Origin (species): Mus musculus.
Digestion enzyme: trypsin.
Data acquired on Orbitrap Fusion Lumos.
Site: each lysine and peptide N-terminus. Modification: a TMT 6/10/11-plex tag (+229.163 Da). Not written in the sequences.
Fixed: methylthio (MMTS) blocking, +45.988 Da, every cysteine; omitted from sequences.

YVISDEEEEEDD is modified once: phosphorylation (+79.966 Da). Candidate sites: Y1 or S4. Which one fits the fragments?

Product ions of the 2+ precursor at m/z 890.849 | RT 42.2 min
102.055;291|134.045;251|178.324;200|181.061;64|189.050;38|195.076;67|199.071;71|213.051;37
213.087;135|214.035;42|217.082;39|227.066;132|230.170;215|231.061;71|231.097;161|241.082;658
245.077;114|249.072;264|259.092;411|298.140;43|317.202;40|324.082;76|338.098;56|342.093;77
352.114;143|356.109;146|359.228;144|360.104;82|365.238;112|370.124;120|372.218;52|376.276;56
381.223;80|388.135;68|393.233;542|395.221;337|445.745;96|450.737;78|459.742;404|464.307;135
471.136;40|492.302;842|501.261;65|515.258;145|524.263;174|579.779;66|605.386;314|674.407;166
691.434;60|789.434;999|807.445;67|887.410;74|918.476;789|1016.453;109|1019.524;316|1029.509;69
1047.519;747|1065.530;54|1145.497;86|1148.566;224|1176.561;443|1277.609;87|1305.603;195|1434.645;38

Site: S4. Peptide: YVIS(ph)DEEEEEDD. Take b1 at 393.233, b2 at 492.302 and b3 at 605.386: this evidence fits S4 and not Y1.

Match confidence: 0.99
Ion assignments: y1 (134.045); y2 (249.072); b1 (393.233); b2 (492.302); b3 (605.386); b5 (887.410); b6 (1016.453); b7 (1145.497); y2-H2O (231.061); y3-H2O (360.104); b4-H3PO4 (674.407); b5-H3PO4 (789.434); b6-H3PO4 (918.476); b7-H3PO4 (1047.519); b8-H3PO4 (1176.561); b9-H3PO4 (1305.603); b10-H3PO4 (1434.645); a1 (365.238); a2 (464.307); internal DE-CO (217.082); internal DE-H2O (227.066); internal EE-CO (231.097); internal EE-H2O (241.082); internal DE (245.077); internal EE (259.092); internal EEE-H2O (370.124); internal EEE (388.135); E immonium (102.055); cleaved tag (230.170)